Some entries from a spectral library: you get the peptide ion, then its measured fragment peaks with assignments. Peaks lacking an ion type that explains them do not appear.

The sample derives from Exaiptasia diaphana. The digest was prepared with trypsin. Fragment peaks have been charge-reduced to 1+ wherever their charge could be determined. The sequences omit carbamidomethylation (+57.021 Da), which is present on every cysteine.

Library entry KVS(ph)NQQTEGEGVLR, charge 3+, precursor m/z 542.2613
101.071[4.2] [Q immonium]
102.055[9.3] [E immonium]
175.119[15.6] [y1]
228.171[4.7] [b2]
270.151[6.3] [b5-98^2]
288.203[15.0] [y2]
384.703[6.2] [b7-98^2]
444.293[46.6] [y4]
536.259[15.6] [prec-18^3]
573.336[18.2] [y5]
630.356[100.0] [y6]
759.399[38.2] [y7]
765.333[17.3] [b6]
848.369[6.0] [b7-18]
860.448[32.3] [y8]
897.435[4.8] [b8-98]
How sure: near certain, 99%

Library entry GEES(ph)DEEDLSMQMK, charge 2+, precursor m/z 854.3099
129.102[20.5] [y1-18]
147.113[23.1] [y1]
159.076[19.3] [a2]
187.071[50.9] [b2]
278.153[45.7] [y2]
406.211[30.3] [y3]
500.167[25.5] [b5-98]
537.251[28.4] [y4]
624.285[100.0] [y5]
737.373[43.8] [y6]
805.317[41.6] [prec-98^2]
852.397[73.1] [y7]
981.437[73.9] [y8]
1110.471[36.3] [y9]
How sure: near certain, 99%

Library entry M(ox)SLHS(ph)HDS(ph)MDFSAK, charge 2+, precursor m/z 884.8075
110.072[55.4] [H immonium]
120.082[7.8] [F immonium]
129.103[100.0] [y1-18]
130.087[27.6] [y1-17]
147.114[44.3] [y1]
200.140[12.6] [y2-18]
201.124[10.5] [y2-17]
218.151[42.3] [y2]
235.076[9.8] [b2]
305.183[40.2] [y3]
348.162[8.8] [b3]
434.241[4.7] [y4-18]
452.252[58.0] [y4]
567.280[9.0] [y5]
767.345[11.7] [y7-98]
882.371[10.6] [y8-98]
1019.430[7.6] [y9-98]
1219.396[19.8] [b10-98]
How sure: very likely, 95%

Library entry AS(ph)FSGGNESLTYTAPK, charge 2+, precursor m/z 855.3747
102.055[6.0] [E immonium]
120.081[14.3] [F immonium]
129.102[5.4] [y1-18]
147.113[7.2] [y1]
244.166[73.0] [y2]
288.134[21.7] [b3-98]
315.203[37.0] [y3]
375.165[22.2] [b4-98]
416.251[26.0] [y4]
489.209[6.7] [b6-98]
579.312[26.1] [y5]
603.245[9.7] [b7-98]
680.361[47.0] [y6]
793.447[17.4] [y7]
880.479[77.2] [y8]
1009.522[61.2] [y9]
1123.555[24.0] [y10]
1180.582[45.6] [y11]
1237.605[100.0] [y12]
1306.629[6.9] [y13-18]
1324.636[84.7] [y13]
How sure: near certain, 98%

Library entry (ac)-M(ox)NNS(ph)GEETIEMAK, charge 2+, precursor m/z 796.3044
129.102[63.1] [y1-18]
130.086[10.5] [y1-17]
147.113[47.6] [y1]
162.058[15.6] [a1]
190.053[100.0] [b1]
218.150[80.2] [y2]
229.093[27.5] [int. NN]
349.190[42.0] [y3]
460.222[13.9] [y4-18]
478.233[70.4] [y4]
652.795[22.6] [y12-98^2]
692.368[35.4] [y6]
821.408[47.9] [y7]
1007.476[39.8] [y9]
1076.500[81.3] [y10-98]
1174.475[22.7] [y10]
How sure: near certain, 99%